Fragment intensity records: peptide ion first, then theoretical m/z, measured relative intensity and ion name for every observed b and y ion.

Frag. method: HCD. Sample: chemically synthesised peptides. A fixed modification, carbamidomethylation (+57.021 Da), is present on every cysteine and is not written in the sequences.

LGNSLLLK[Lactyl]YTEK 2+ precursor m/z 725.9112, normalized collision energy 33
<pre>
147.1128 (int. 23) "y(1)"
171.1128 (int. 15) "b(2)"
276.1554 (int. 8) "y(2)"
285.1557 (int. 15) "b(3)"
372.1878 (int. 17) "b(4)"
377.2031 (int. 31) "y(3)"
483.7790 (int. 2) "y(7)(2+)"
485.2718 (int. 10) "b(5)"
540.2664 (int. 51) "y(4)"
598.3559 (int. 4) "b(6)"
711.4399 (int. 1) "b(7)"
740.3825 (int. 60) "y(5)"
853.4666 (int. 86) "y(6)"
966.5506 (int. 100) "y(7)"
1079.6346 (int. 34) "y(8)"
1166.6667 (int. 24) "y(9)"
1280.7096 (int. 7) "y(10)"
1337.7311 (int. 18) "y(11)"
</pre>

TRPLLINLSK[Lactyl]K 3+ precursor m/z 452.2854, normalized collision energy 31
<pre>
147.1128 (int. 49) "y(1)"
258.1561 (int. 10) "b(2)"
291.1921 (int. 1) "b(5)(2+)"
347.2289 (int. 23) "y(2)"
355.2088 (int. 6) "b(3)"
404.7556 (int. 3) "b(7)(2+)"
434.2609 (int. 87) "y(3)"
444.2816 (int. 11) "y(7)(2+)"
468.2929 (int. 43) "b(4)"
547.3450 (int. 18) "y(4)"
581.3770 (int. 83) "b(5)"
661.3879 (int. 100) "y(5)"
694.4610 (int. 14) "b(6)"
774.4720 (int. 5) "y(6)"
808.5040 (int. 8) "b(7)"
</pre>

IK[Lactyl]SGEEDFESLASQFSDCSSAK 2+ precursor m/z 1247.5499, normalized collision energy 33
<pre>
147.1128 (int. 12) "y(1)"
218.1499 (int. 10) "y(2)"
305.1819 (int. 22) "y(3)"
314.2074 (int. 100) "b(2)"
392.2140 (int. 39) "y(4)"
401.2395 (int. 48) "b(3)"
716.3461 (int. 7) "b(6)"
831.3730 (int. 11) "b(7)"
1194.5161 (int. 7) "b(10)"
</pre>

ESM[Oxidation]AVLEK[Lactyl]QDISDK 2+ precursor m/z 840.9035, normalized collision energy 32
<pre>
147.1128 (int. 56) "y(1)"
217.0819 (int. 8) "b(2)"
262.1397 (int. 15) "y(2)"
349.1718 (int. 38) "y(3)"
364.1173 (int. 22) "b(3)"
435.1544 (int. 41) "b(4)"
453.2324 (int. 2) "y(7)(2+)"
462.2558 (int. 20) "y(4)"
534.2228 (int. 11) "b(5)"
574.2957 (int. 2) "y(9)(2+)"
705.3414 (int. 11) "y(6)"
710.3372 (int. 12) "b(12)(2+)"
732.8661 (int. 6) "y(12)(2+)"
905.4575 (int. 26) "y(7)"
976.4656 (int. 1) "b(8)"
1034.5000 (int. 28) "y(8)"
1104.5242 (int. 2) "b(9)"
1147.5841 (int. 100) "y(9)"
1219.5511 (int. 1) "b(10)"
1246.6525 (int. 23) "y(10)"
1317.6897 (int. 7) "y(11)"
1332.6351 (int. 2) "b(11)"
</pre>

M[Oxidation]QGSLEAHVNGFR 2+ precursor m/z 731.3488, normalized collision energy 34
<pre>
175.1190 (int. 100) "y(1)"
276.1013 (int. 6) "b(2)"
333.1227 (int. 3) "b(3)"
365.1932 (int. 4) "y(6)(2+)"
493.2518 (int. 6) "y(4)"
592.3202 (int. 5) "y(5)"
593.8018 (int. 3) "y(11)(2+)"
729.3791 (int. 9) "y(6)"
733.3185 (int. 3) "b(7)"
800.4162 (int. 14) "y(7)"
929.4588 (int. 11) "y(8)"
1042.5428 (int. 4) "y(9)"
1129.5748 (int. 35) "y(10)"
1186.5963 (int. 15) "y(11)"
</pre>

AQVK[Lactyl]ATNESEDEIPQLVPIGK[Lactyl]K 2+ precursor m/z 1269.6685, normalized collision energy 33
<pre>
147.1128 (int. 10) "y(1)"
200.1030 (int. 22) "b(2)"
299.1714 (int. 11) "b(3)"
347.2289 (int. 7) "y(2)"
404.2504 (int. 18) "y(3)"
499.2875 (int. 10) "b(4)"
570.3246 (int. 5) "b(5)"
614.3872 (int. 100) "y(5)"
713.4556 (int. 9) "y(6)"
914.4578 (int. 7) "b(8)"
1051.6510 (int. 36) "y(9)"
1584.7388 (int. 5) "b(14)"
</pre>

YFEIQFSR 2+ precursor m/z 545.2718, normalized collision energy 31
<pre>
175.1190 (int. 27) "y(1)"
262.1510 (int. 7) "y(2)"
311.1390 (int. 25) "b(2)"
390.2060 (int. 1) "y(6)(2+)"
409.2194 (int. 17) "y(3)"
440.1816 (int. 15) "b(3)"
463.7402 (int. 3) "y(7)(2+)"
537.2780 (int. 33) "y(4)"
650.3621 (int. 52) "y(5)"
779.4046 (int. 100) "y(6)"
828.3926 (int. 3) "b(6)"
915.4247 (int. 1) "b(7)"
926.4730 (int. 27) "y(7)"
</pre>

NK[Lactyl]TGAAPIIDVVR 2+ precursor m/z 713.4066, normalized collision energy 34
<pre>
175.1190 (int. 12) "y(1)"
274.1874 (int. 2) "y(2)"
315.1663 (int. 58) "b(2)"
373.2558 (int. 16) "y(3)"
406.2554 (int. 2) "y(7)(2+)"
413.2269 (int. 1) "b(8)(2+)"
416.2140 (int. 9) "b(3)"
441.7740 (int. 1) "y(8)(2+)"
473.2354 (int. 2) "b(4)"
488.2827 (int. 6) "y(4)"
544.2725 (int. 3) "b(5)"
601.3668 (int. 5) "y(5)"
615.3097 (int. 2) "b(6)"
714.4509 (int. 2) "y(6)"
811.5036 (int. 65) "y(7)"
882.5407 (int. 29) "y(8)"
953.5778 (int. 14) "y(9)"
1010.5993 (int. 63) "y(10)"
1111.6470 (int. 100) "y(11)"
</pre>

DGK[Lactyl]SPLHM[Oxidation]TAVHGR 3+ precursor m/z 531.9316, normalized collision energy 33
<pre>
173.0557 (int. 12) "b(2)"
175.1190 (int. 32) "y(1)"
185.1033 (int. 5) "y(3)(2+)"
232.1404 (int. 17) "y(2)"
234.6375 (int. 3) "y(4)(2+)"
279.1319 (int. 1) "b(5)(2+)"
320.6799 (int. 1) "y(6)(2+)"
369.1993 (int. 34) "y(3)"
373.1718 (int. 90) "b(3)"
394.1976 (int. 4) "y(7)(2+)"
460.2038 (int. 8) "b(4)"
462.7271 (int. 76) "y(8)(2+)"
468.2677 (int. 28) "y(4)"
519.2691 (int. 18) "y(9)(2+)"
539.3049 (int. 25) "y(5)"
567.7955 (int. 74) "y(10)(2+)"
611.3115 (int. 100) "y(11)(2+)"
640.3525 (int. 51) "y(6)"
711.3695 (int. 7) "y(12)(2+)"
739.8802 (int. 4) "y(13)(2+)"
787.3879 (int. 35) "y(7)"
924.4468 (int. 18) "y(8)"
1037.5309 (int. 7) "y(9)"
1134.5836 (int. 2) "y(10)"
</pre>

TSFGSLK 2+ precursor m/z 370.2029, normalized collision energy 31
<pre>
147.1128 (int. 21) "y(1)"
189.0870 (int. 37) "b(2)"
260.1969 (int. 13) "y(2)"
276.1630 (int. 10) "y(5)(2+)"
319.6790 (int. 1) "y(6)(2+)"
336.1554 (int. 1) "b(3)"
347.2289 (int. 8) "y(3)"
393.1768 (int. 1) "b(4)"
404.2504 (int. 44) "y(4)"
480.2089 (int. 1) "b(5)"
551.3188 (int. 100) "y(5)"
593.2930 (int. 2) "b(6)"
638.3508 (int. 56) "y(6)"
</pre>

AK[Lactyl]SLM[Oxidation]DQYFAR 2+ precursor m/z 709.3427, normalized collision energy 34
<pre>
175.1190 (int. 100) "y(1)"
246.1561 (int. 30) "y(2)"
272.1605 (int. 71) "b(2)"
359.1925 (int. 47) "b(3)"
393.2245 (int. 25) "y(3)"
556.2878 (int. 14) "y(4)"
684.3464 (int. 43) "y(5)"
799.3734 (int. 36) "y(6)"
946.4088 (int. 39) "y(7)"
1059.4928 (int. 17) "y(8)"
1146.5248 (int. 83) "y(9)"
</pre>